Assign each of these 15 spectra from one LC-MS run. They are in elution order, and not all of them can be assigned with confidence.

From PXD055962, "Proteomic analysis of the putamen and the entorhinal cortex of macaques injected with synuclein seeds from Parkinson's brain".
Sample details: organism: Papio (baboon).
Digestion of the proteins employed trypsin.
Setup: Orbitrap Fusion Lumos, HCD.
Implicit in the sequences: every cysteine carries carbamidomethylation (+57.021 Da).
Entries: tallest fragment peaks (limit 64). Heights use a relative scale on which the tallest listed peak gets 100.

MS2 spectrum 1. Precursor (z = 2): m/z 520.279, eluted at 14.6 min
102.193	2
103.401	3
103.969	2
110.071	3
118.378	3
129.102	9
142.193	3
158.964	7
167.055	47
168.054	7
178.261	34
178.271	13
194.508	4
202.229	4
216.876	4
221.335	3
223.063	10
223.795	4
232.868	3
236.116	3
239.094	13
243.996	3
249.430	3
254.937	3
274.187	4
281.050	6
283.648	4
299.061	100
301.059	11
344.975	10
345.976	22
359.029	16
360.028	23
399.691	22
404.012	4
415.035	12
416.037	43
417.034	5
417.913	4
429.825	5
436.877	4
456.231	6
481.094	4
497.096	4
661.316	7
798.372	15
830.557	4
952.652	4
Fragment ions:
  399.691 y6++
  798.372 y6
  661.316 y5
  456.231 y7++
  274.187 y2
  110.071 imm(H)
Leading candidate: KIHEEEVR
Estimated confidence: fairly confident

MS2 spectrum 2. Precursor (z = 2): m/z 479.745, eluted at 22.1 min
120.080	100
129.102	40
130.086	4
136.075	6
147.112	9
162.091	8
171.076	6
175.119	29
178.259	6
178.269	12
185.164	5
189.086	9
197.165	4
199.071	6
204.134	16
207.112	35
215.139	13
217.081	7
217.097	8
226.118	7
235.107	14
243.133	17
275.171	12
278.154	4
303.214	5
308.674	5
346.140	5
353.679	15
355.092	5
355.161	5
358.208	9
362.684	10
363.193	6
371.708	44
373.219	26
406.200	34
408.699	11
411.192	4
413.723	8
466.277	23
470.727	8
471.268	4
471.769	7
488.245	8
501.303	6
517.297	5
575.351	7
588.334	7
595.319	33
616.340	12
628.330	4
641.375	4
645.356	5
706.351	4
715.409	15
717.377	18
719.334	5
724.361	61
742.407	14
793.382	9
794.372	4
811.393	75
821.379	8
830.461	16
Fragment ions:
  371.708 y7++
  129.102 y1-H2O
  204.134 y2
  742.407 y7
  275.171 y3
  147.112 y1
  189.086 a2
  217.081 b2
  363.193 y7-NH3++
  199.071 b2-H2O
  517.297 y5
  645.356 y6
  628.330 y6-NH3
  794.372 b8-H2O
  130.086 y1-NH3
Leading candidate: ESPQEIAGK
Estimated confidence: confident
Likely also present: KIESPSLGK, 2+, precursor 479.78. Ions: y5 501.303, y6 588.334, y7 717.377, y8 830.461

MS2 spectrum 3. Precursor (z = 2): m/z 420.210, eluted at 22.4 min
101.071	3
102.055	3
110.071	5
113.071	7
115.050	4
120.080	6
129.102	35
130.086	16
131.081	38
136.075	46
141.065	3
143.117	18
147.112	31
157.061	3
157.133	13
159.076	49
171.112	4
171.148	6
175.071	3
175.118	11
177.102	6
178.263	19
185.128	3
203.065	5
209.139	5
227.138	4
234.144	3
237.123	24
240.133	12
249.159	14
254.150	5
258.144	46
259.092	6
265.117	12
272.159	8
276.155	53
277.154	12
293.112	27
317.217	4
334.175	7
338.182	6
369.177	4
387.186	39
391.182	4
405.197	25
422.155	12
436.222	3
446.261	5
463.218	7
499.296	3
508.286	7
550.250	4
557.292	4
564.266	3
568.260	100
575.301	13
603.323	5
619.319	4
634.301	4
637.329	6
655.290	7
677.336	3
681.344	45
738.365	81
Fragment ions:
  568.260 y4
  738.365 y6
  276.155 y2
  159.076 b2
  136.075 imm(Y)
  258.144 y2-H2O
  681.344 y5
  387.186 y3-H2O
  131.081 a2
  129.102 y1-H2O
  147.112 y1
  293.112 YE internal
  405.197 y3
  143.117 GL-CO internal
  130.086 y1-NH3
  249.159 LY-CO internal
  277.154 LY internal
  265.117 YE-CO internal
  422.155 YEE internal
  272.159 b3
  334.175 GLY internal
  463.218 GLYE internal
  259.092 EE internal
  254.150 b3-H2O
  550.250 y4-H2O
  171.112 GL internal
  141.065 b2-H2O
  102.055 imm(E)
  564.266 b5
Leading candidate: TGLYEEK
Estimated confidence: confident

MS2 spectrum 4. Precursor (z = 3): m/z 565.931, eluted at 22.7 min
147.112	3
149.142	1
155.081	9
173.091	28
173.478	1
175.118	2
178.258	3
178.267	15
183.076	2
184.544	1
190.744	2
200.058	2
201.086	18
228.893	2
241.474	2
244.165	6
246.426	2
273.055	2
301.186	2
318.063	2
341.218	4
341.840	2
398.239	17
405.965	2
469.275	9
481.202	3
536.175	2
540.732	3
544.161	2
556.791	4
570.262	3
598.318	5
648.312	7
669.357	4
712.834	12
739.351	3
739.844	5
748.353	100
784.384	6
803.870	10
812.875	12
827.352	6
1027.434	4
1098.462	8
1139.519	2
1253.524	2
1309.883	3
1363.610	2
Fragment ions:
  748.353 y14++
  173.091 a2
  201.086 b2
  398.239 y4
  712.834 y13++
  812.875 y15++
  803.870 y15-H2O++
  155.081 PG internal
  469.275 y5
  1098.462 b10
  648.312 y12++
  244.165 y2
  784.384 y8
  739.844 y14-NH3++
  598.318 y6
  1027.434 b9
  669.357 y7
  147.112 y1
  540.732 b10-H2O++
  570.262 y11++
  739.351 y14-H2O++
  301.186 y3
  1139.519 y11
  183.076 b2-H2O
Leading candidate: AEAERPEEDAEAPGPK
Estimated confidence: confident

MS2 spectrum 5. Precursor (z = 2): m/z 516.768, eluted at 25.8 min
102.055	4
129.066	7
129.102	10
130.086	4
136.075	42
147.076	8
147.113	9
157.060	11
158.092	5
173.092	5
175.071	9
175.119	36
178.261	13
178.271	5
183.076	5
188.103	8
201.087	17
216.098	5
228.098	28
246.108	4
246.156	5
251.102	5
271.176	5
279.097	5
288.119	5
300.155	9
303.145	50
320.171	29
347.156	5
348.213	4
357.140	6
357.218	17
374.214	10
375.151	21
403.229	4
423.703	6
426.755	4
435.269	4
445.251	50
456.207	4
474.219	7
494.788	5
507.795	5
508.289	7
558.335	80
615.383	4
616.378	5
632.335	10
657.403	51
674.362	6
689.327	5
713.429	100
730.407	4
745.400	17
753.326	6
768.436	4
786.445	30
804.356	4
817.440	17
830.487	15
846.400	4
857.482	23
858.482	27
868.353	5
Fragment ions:
  817.440 y8
  129.102 y1-H2O
  147.113 y1
  188.103 a2
  216.098 b2
  271.176 y3-H2O
  615.383 y6
  130.086 y1-NH3
  403.229 y4
  730.407 y7
Leading candidate: NTSDVINAAK
Estimated confidence: fairly confident
Likely also present: SSAEVIAQAR, 2+, precursor 516.28. Ions: b2 175.071, y1 175.119, b3 246.108, y2 246.156, y3 374.214, b4 375.151, y4 445.251, b5 474.219, y5 558.335, y6 657.403, y7 786.445, y8 857.482

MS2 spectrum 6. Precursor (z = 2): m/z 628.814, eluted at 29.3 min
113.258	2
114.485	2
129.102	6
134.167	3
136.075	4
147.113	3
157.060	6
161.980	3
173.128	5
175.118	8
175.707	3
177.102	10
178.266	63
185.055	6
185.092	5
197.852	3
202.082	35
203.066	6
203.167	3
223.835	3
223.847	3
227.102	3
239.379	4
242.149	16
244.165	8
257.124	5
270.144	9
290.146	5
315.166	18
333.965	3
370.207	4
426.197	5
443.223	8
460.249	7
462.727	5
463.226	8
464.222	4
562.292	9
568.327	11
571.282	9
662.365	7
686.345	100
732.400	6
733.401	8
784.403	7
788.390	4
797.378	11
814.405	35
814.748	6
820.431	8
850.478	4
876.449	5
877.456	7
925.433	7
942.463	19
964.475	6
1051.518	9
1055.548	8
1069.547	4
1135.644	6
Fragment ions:
  686.345 y6
  814.405 y7
  202.082 b2
  942.463 y8
  315.166 b3
  242.149 LQ internal
  797.378 b7
  571.282 b5
  443.223 b4
  463.226 y8-NH3++
  1055.548 y9
  175.118 y1
  460.249 y4
  925.433 y8-NH3
  185.055 b2-NH3
  462.727 y8-H2O++
  257.124 QQ internal
  426.197 b4-NH3
  290.146 y2
  370.207 LQQ internal
  227.102 PE internal
Leading candidate: SNLQQPEGIDR
Estimated confidence: confident

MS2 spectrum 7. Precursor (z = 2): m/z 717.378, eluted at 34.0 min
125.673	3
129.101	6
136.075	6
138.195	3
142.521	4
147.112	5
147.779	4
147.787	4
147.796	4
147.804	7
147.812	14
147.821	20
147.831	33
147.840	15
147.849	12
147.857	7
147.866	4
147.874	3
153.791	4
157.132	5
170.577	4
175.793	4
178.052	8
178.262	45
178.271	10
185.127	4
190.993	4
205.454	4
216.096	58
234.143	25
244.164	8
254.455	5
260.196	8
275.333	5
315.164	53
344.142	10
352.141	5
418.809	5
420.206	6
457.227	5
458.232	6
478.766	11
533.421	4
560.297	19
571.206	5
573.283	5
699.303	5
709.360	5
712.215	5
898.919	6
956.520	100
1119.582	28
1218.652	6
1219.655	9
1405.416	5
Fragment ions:
  956.520 y8
  216.096 b2
  315.164 b3
  1119.582 y9
  560.297 y9++
  478.766 y8++
  1219.655 y10 isotope
  244.164 y2
  1218.652 y10
  136.075 imm(Y)
  129.101 y1-H2O
  147.112 y1
Leading candidate: TNVYPNFRPTPK
Estimated confidence: fairly confident

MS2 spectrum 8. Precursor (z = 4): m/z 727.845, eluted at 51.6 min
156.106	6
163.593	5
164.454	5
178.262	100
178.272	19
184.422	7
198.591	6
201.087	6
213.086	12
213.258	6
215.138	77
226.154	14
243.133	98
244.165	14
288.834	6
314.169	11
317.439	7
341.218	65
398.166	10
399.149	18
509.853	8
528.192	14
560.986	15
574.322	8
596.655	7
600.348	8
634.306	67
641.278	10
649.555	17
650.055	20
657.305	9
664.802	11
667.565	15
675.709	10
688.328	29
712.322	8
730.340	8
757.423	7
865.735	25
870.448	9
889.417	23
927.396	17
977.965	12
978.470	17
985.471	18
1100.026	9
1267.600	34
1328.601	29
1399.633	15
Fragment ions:
  243.133 b2
  215.138 a2
  634.306 y11++
  341.218 y3
  1267.600 y11
  688.328 PKAEFD internal
  865.735 y23+++
  889.417 y24+++
  985.471 y8
  399.149 PDAD internal
  978.470 y17++ isotope
  649.555 y23++++
  226.154 y2-H2O
  528.192 PDADE internal
  244.165 y2
  213.086 PD internal
  977.965 y17++
  314.169 b3
  641.278 PDADEL internal
  398.166 DPGQ internal
  870.448 y7
  201.087 EA internal
Leading candidate: LEAPDADELPKAEFDPGQDTYQHPPK
Estimated confidence: fairly confident

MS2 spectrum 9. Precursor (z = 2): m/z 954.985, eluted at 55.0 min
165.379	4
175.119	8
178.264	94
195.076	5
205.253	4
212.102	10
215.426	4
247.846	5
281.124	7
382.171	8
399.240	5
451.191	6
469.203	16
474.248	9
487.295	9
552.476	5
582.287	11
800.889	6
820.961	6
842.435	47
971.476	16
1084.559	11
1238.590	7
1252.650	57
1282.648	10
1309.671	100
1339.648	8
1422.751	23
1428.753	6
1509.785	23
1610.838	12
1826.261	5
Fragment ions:
  1309.671 y12
  1252.650 y11
  842.435 y7
  1422.751 y13
  1509.785 y14
  971.476 y8
  469.203 b5-H2O
  1610.838 y15
  1084.559 y9
  582.287 b6-H2O
  212.102 b2
  487.295 y4
  382.171 b4-H2O
  175.119 y1
  281.124 b3-H2O
  195.076 b2-NH3
Leading candidate: NPSTSLGPALEPEEVVNR
Estimated confidence: confident

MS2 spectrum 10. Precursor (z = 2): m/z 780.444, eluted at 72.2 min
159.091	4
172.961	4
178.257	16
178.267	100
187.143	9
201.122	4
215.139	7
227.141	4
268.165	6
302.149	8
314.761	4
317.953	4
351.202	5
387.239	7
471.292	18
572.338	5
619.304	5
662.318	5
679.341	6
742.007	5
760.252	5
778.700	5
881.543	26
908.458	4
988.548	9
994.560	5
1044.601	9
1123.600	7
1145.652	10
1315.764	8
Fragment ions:
  881.543 y8
  471.292 y4
  1145.652 y10
  988.548 b9
  1044.601 y9
  302.149 b3
  1315.764 y12
  268.165 PGI internal
  679.341 b6
  572.338 y5
Leading candidate: FPGITYPVLTPNLK
Estimated confidence: confident

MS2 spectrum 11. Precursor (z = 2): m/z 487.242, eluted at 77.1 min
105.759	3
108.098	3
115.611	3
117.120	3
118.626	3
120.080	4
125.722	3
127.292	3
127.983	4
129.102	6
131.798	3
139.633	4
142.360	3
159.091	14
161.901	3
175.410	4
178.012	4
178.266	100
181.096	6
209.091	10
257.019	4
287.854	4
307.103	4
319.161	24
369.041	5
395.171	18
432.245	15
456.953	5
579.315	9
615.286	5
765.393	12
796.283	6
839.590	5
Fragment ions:
  319.161 y3
  395.171 b3
  432.245 y4
  159.091 imm(W)
  765.393 y6
  209.091 b2
  579.315 y5
  181.096 a2
  129.102 y1-H2O
  120.080 imm(F)
Leading candidate: (pyro)-QPWFLGDK
Estimated confidence: confident

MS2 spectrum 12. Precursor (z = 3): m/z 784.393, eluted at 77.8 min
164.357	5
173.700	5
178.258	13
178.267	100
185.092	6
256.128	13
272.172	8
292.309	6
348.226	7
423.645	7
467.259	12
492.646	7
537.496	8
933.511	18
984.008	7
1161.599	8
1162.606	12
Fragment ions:
  933.511 y8
  256.128 b3
  467.259 y8++
  1161.599 y10
  984.008 y19++
  185.092 b2
Leading candidate: (ac)-AAAEPVAGPTGPEPMPSYAQLVR
Estimated confidence: tentative

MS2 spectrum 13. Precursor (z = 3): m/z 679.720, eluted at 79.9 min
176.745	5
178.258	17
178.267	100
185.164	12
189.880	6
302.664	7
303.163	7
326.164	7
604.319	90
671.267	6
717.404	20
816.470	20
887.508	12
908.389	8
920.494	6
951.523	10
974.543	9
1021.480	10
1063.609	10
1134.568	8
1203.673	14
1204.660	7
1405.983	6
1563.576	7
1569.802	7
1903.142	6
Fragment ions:
  604.319 y5
  717.404 y6
  816.470 y7
  1203.673 b12-H2O
  185.164 a2
  887.508 y8
  1063.609 b10
  974.543 y9
  302.664 y5++
Leading candidate: VLGDIHTTLLSAVIPNAFR
Estimated confidence: fairly confident

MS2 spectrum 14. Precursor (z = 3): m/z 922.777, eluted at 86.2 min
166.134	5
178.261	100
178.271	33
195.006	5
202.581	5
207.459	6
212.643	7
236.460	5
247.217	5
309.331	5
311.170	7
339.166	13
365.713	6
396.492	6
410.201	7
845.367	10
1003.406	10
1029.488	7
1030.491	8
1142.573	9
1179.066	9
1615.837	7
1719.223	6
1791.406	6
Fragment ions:
  339.166 b3
  845.367 y6
  1179.066 y20++
  1142.573 y9
  1030.491 y8 isotope
  410.201 b4
  311.170 a3
  1029.488 y8
Leading candidate: (pyro)-QQVAPMDDETGKELVLALYDYQEK
Estimated confidence: tentative

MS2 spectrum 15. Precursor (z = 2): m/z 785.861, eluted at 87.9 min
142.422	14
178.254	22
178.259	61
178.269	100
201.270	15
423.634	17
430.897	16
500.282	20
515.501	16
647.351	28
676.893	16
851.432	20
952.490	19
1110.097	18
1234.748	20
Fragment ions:
  647.351 y5
  851.432 y7
  500.282 y4
  952.490 y8
Leading candidate: (pyro)-QDTFSGTGFFPLDR
Estimated confidence: fairly confident